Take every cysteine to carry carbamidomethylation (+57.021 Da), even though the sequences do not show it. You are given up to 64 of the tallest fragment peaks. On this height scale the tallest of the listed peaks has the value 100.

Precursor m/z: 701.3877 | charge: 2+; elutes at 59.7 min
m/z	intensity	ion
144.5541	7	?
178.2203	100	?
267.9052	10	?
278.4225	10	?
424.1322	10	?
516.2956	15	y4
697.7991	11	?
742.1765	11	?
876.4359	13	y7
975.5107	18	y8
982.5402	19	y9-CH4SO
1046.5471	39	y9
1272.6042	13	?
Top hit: K[+114.0429]LAVNM[+15.9949]VPFPR
Confidence: 0.90
Monoisotopic mass: 1400.7598 Da
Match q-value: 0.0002
Residues the ladder does not order: K1-L2, N5-V7, P8-R11

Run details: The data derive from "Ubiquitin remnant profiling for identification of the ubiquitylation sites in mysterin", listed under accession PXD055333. This sample is of Homo sapiens origin. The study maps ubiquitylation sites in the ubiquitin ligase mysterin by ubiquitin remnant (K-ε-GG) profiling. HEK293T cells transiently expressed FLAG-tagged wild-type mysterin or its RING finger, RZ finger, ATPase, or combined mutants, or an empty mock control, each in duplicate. Experimental condition: strain: HEK293T; material: cells; extract: K-ε-GG ubiquitin remnant peptide enrichment. Protein digestion was performed with trypsin. Note that the data were acquired on Orbitrap Fusion Lumos with HCD fragmentation.